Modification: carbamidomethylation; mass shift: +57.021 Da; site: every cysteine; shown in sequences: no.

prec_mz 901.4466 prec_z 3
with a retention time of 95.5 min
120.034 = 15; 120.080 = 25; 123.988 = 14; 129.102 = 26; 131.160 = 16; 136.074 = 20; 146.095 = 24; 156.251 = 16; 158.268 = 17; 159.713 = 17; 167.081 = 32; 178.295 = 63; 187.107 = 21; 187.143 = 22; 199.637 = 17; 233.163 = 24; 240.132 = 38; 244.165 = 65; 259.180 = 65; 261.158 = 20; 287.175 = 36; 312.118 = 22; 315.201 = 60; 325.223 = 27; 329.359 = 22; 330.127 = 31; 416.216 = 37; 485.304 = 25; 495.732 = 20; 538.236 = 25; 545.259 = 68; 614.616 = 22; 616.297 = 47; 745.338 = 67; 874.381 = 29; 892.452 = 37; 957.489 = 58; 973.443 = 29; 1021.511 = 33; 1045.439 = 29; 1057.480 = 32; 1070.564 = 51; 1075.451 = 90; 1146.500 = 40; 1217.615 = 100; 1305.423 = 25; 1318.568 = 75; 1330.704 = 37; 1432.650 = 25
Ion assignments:
244.165  y2
315.201  y3
485.304  y5
957.489  y9
1070.564  y10
1330.704  y12
287.175  b2
416.216  b3
545.259  b4
616.297  b5
745.338  b6
874.381  b7
1075.451  b9
129.102  y1-H2O
259.180  a2
233.163  int(IF-CO)
261.158  int(IF)
312.118  int(EEA-H2O)
330.127  int(EEA)
120.080  imm F
Peptide candidates:
1. (+26.02)-IFEEAEENSPSIIFIDEIDAVAPK 0.90
Mods: an acetaldehyde adduct on the N-terminus; Intensity explained: 50%; Cleavages seen: 13 of 23; Neutral mass: 2701.318 Da; Residues the ladder does not order: I1-F2, N8-S9, P10-I12, I13-F14, D16-D19, A20-V21, P23-K24

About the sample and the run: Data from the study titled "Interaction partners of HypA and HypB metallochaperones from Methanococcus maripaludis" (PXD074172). The material is from Methanococcus maripaludis. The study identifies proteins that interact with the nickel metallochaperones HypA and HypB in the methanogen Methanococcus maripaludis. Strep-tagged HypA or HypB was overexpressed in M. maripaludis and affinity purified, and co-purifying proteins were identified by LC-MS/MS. Enzyme used for proteolysis: trypsin. Recorded on Orbitrap Fusion Lumos.